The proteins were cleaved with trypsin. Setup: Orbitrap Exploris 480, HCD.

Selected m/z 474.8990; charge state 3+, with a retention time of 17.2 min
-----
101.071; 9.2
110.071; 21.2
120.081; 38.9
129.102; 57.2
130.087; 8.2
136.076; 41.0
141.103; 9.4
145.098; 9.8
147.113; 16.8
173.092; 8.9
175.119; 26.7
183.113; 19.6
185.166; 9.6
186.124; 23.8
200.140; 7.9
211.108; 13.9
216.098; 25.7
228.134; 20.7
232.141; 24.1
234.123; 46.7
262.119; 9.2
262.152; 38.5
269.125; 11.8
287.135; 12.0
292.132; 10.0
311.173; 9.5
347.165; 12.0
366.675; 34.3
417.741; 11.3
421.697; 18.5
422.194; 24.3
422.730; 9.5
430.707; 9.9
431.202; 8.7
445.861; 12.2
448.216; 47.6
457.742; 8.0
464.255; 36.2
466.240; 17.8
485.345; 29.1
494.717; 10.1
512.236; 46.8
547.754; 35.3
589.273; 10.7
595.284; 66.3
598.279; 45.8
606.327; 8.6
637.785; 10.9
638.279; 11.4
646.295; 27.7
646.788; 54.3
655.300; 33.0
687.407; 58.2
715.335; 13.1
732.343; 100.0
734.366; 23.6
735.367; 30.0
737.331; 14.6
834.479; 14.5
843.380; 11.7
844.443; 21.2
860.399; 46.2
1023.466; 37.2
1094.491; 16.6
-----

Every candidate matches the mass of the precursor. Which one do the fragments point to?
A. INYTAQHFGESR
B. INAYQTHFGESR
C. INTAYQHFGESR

Selected: C, INTAYQHFGESR.

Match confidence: secure, 99%
Peak identities: 101.071 [imm(Q)], 110.071 [imm(H)], 120.081 [imm(F)], 136.076 [imm(Y)], 145.098 [int. TA-CO], 173.092 [int. TA], 175.119 [y1], 200.140 [a2], 211.108 [b2-NH3], 216.098 [y4-NH3++], 228.134 [b2], 262.152 [y2], 269.125 [int. NTA-H2O], 287.135 [int. NTA], 311.173 [b3-H2O], 366.675 [y6++], 421.697 [y7-H2O++], 422.194 [y7-NH3++], 430.707 [y7++], 448.216 [y4], 512.236 [y8++], 547.754 [y9++], 589.273 [y10-H2O++], 595.284 [y5], 598.279 [y10++], 646.295 [y11-H2O++], 646.788 [y11-NH3++], 655.300 [y11++], 732.343 [y6], 843.380 [y7-NH3], 860.399 [y7], 1023.466 [y8]